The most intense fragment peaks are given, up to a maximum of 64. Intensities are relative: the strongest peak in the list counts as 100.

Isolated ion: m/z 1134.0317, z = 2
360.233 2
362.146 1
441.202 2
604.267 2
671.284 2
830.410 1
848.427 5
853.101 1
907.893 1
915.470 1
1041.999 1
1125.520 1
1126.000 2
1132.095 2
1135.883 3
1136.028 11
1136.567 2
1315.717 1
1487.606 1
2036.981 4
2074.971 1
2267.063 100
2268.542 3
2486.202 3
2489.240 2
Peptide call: TEPVDEYC[Carbamidomethyl]IQALPEFDGKR [toss-up, 60%]
Measured neutral mass: 2266.049 Da
Peak annotations:
- y3+, 360.233
- b6+, 671.284
- y7-H2O+, 830.410
- y7+, 848.427
- prec-NH3++, 1125.520
- y17+, 2036.981
- b18-H2O+, 2074.971
- prec+, 2267.063

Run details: Organism(s): Homo sapiens. Sample details: strain: Caco-2; material: cells. Enzymatic digestion was performed using trypsin. The measurements were made on Q Exactive. Multiply charged fragments may be listed at their singly charged m/z, since the data were charge-deconvoluted.